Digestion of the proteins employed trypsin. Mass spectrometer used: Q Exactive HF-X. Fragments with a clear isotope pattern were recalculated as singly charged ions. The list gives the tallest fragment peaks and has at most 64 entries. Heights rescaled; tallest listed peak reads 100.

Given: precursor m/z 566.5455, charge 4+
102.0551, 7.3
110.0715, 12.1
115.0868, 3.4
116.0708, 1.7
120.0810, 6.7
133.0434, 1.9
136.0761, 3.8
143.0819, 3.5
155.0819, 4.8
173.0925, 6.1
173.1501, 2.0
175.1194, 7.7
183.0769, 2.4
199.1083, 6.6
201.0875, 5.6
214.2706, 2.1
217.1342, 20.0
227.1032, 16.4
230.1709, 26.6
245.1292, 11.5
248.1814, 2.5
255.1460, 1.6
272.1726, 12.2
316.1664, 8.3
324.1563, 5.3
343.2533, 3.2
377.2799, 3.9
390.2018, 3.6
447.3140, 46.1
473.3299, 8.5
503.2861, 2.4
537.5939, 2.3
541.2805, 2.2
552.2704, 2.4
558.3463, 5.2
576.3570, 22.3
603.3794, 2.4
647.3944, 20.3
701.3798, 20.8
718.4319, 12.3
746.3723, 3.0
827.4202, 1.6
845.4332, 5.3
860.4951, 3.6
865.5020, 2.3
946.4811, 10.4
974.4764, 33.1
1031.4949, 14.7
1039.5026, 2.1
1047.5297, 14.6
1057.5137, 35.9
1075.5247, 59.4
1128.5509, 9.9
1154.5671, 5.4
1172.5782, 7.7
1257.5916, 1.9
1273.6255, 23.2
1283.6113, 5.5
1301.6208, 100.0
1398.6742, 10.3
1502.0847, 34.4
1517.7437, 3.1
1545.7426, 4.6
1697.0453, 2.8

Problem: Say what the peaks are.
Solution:
447.3140: y2
576.3570: y3
647.3944: y4
718.4319: y5
865.5020: y6
701.3798: b4
845.4332: b6
974.4764: b7
1075.5247: b8
1172.5782: b9
1301.6208: b10
1398.6742: b11
1545.7426: b12
558.3463: y3-H2O
827.4202: b6-H2O
1057.5137: b8-H2O
1154.5671: b9-H2O
1283.6113: b10-H2O
946.4811: a7
1047.5297: a8
1273.6255: a10
1517.7437: a12
115.0868: AA-CO internal
143.0819: AA internal
173.0925: EA-CO internal
183.0769: EA-H2O internal
199.1083: TP internal
201.0875: EA internal
217.1342: PF-CO internal
227.1032: PE internal
245.1292: PF internal
316.1664: PFA internal
324.1563: PEP internal
102.0551: E immonium
120.0810: F immonium
230.1709: intact tag

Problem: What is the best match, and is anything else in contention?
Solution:
- (tmt)-READGSETPEPFAAEAK(tmt) 99%

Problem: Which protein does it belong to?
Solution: Staphylococcal nuclease domain-containing protein 1 (SND1, Q7KZF4), residues 233 to 249.

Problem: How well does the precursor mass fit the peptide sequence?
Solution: Calculated m/z 566.5456 implies an error of -0.2 ppm.